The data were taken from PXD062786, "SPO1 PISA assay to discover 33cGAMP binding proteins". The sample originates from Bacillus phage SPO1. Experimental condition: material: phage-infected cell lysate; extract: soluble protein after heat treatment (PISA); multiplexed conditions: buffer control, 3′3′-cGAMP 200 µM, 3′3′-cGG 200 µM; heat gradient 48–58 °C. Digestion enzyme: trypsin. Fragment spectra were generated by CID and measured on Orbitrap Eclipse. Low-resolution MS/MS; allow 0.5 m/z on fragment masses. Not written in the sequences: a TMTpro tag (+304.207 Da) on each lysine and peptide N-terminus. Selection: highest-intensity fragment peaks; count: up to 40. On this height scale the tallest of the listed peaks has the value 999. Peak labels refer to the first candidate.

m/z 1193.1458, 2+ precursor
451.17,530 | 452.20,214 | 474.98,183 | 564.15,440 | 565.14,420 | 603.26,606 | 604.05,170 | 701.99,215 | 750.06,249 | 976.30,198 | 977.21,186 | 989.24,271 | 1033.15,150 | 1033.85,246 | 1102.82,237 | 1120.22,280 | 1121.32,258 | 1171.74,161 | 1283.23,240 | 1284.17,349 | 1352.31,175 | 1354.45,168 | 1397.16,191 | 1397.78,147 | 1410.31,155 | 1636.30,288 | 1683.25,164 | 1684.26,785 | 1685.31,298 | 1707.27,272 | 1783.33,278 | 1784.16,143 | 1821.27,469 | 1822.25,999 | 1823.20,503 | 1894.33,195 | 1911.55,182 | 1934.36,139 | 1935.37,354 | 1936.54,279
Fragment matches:
ion	m/z
y1 +K	451.17
y2 +I	564.15
y6	976.30
y8 +SG	1120.22
b2 +GI	474.98
b3 +Q	603.26
b7	989.24
y1 isotope	452.20
Potential peptides: {"GIQVGTEIM(+31.99)SGPEADIK": "90%"}
Molecular formula: C90[13C]14H175N21[15N]4O35S; Monoisotopic mass: 2384.2754 Da; Intensity explained: 23%; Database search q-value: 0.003; Order taken from the database: G1-I2, V4-E7, I8-M9, S10-G11, P12-D15